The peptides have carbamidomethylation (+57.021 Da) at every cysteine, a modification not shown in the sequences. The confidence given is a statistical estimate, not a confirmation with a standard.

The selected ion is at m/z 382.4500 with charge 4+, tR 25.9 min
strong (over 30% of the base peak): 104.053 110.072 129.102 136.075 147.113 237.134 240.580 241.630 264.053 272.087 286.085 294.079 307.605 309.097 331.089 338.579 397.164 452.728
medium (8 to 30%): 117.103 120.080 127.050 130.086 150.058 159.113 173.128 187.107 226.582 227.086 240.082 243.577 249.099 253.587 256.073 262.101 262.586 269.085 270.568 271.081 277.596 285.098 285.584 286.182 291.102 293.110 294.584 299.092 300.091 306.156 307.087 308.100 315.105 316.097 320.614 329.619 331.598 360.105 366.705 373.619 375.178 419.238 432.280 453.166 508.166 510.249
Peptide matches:
#1 VHCLLGDYHTALK | 0.99
Modified residues: only the fixed ones; Theoretical neutral mass: 1525.7711 Da; Share of listed intensity explained: 22%; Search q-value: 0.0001; Residues whose order the peaks leave open: V1-H2, G6-D7, Y8-H9, T10-L12
Peak labels: 147.113 = y1, 432.280 = y4, 366.705 = y6++, 452.728 = y8++, 237.134 = b2, 397.164 = b3, 510.249 = b4, 129.102 = y1-H2O, 130.086 = y1-NH3, 110.072 = immonium H, 136.075 = immonium Y

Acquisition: Species sampled: Arabidopsis thaliana. The sample: material: anthers; time: flower stage 12-15; genotype: wild type; extract: anti-FLAG immunoprecipitation. Cleavage enzyme: trypsin. The fragmentation method was HCD, and the measurements were made on LTQ.